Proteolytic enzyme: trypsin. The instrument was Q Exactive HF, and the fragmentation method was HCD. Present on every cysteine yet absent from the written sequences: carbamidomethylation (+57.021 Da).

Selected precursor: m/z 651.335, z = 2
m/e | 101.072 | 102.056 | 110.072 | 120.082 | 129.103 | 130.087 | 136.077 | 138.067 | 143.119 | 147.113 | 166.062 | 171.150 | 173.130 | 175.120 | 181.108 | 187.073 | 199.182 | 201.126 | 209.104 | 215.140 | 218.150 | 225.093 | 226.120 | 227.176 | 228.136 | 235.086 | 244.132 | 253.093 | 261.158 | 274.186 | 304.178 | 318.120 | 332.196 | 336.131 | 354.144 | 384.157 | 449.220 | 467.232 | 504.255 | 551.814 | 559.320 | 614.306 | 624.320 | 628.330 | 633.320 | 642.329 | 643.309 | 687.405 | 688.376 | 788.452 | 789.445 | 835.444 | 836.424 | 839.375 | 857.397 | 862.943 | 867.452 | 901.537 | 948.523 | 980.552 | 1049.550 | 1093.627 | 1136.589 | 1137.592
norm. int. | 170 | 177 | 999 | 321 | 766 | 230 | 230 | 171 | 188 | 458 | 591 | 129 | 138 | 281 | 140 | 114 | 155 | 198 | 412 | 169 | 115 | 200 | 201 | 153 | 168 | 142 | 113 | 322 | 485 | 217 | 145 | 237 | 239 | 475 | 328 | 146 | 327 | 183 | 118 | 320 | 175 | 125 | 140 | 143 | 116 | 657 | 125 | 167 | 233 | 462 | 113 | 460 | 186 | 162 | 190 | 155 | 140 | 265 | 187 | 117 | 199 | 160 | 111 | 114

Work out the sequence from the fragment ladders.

The neutral mass of the precursor (m/z 651.335, 2+) is 1300.655 Da.

In the y series, reading runs from the C-terminus and begins at water plus a proton (19.018):
y1 147.113: +128.095 = K
y2 261.158: +114.045 = N
y3 332.196: +71.038 = A
y5 559.320: +227.124 = perhaps A + R, or L/I + N, or Q + V (order unknown)
y6 688.376: +129.056 = E
y7 835.444: +147.068 = F
y8 948.523: +113.079 = L/I
y10 1136.589: +188.066 = perhaps G + M, or S + T (order unknown)
Whole peptide (MH+) minus the last y ion: 165.07 = H with the terminal +27.99

The b-ion series, read from the N-terminus, with a start of 1.007 (one proton):
b1 166.062: +165.055 = H with the terminal +27.99
b2 253.093: +87.031 = S
b3 354.144: +101.051 = T
b4 467.232: +113.088 = L/I
b5 614.306: +147.074 = F
b7 857.397: +243.091 = perhaps D + Q, or E + N, or G + W (order unknown)

Between the cleavages of b 857.397 and y 559.320, by the precursor mass: 114.05 = N
Between the cleavages of b 857.397 and y 332.196, by the precursor mass: 113.08 = L/I

This spectrum was matched to (fo)-HSTIFENLANK, which has a computed mass of 1300.641 Da. The ladders do not distinguish L from I.

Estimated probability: 0.90
Labelled peaks: 102.06 (immonium E) | 110.07 (immonium H) | 120.08 (immonium F) | 129.10 (y1-18) | 130.09 (y1-17) | 138.07 (a1) | 147.11 (y1) | 166.06 (b1) | 215.14 (int TI) | 228.14 (int NL) | 235.09 (b2-18) | 244.13 (y2-17) | 253.09 (b2) | 261.16 (y2) | 332.20 (y3) | 336.13 (b3-18) | 354.14 (b3) | 449.22 (b4-18) | 467.23 (b4) | 559.32 (y5) | 614.31 (b5) | 642.33 (p-18^2) | 688.38 (y6) | 835.44 (y7) | 839.38 (b7-18) | 857.40 (b7) | 948.52 (y8) | 1049.55 (y9) | 1136.59 (y10) | 1137.59 (y10+i)